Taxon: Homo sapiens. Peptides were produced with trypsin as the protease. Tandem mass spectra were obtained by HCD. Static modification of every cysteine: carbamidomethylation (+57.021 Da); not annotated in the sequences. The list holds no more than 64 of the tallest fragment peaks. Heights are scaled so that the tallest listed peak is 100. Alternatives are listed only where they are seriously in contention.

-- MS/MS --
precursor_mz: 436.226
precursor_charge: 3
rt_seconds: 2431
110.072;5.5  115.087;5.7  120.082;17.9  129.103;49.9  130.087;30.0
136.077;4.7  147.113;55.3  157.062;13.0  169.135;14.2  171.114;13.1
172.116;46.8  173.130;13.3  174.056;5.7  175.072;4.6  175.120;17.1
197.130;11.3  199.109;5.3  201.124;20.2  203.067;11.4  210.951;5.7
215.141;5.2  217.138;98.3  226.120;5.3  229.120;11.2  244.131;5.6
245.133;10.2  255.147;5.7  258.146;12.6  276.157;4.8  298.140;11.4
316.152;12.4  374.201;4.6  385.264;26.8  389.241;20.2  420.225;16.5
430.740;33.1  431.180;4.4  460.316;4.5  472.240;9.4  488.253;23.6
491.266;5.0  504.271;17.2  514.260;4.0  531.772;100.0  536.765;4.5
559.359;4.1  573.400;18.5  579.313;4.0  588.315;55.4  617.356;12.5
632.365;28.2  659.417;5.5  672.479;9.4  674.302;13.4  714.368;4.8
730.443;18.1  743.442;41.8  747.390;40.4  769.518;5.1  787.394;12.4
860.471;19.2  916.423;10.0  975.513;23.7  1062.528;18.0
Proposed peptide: MLSDLN(deam)KDLEK
Certainty: 99%
Modifications: deamidation on N6 | Chemical formula: C55H95N13O21S | Theoretical neutral mass: 1305.6486 Da | Share of listed intensity explained: 65% | Bond coverage: 10 of 10 | Taxon: Homo sapiens | Measured neutral mass: 1305.656 Da
Peak assignments: 129.103 y1-18; 130.087 y1-17; 147.113 y1; 173.130 internal LS-28; 175.072 internal SD-28; 201.124 internal LS; 203.067 internal SD; 217.138 a2; 229.120 internal DL; 244.131 internal N(deam)K; 245.133 b2; 258.146 y2-18; 276.157 y2; 298.140 internal LSD-18; 316.152 internal LSD; 374.201 y6^2; 389.241 y3; 430.740 y7^2; 431.180 internal SDLN(deam); 472.240 internal DLN(deam)K; 488.253 y8^2; 504.271 y4; 531.772 y9^2; 579.313 y10-18^2; 588.315 y10^2; 632.365 y5; 747.390 y6; 860.471 y7; 975.513 y8; 1062.528 y9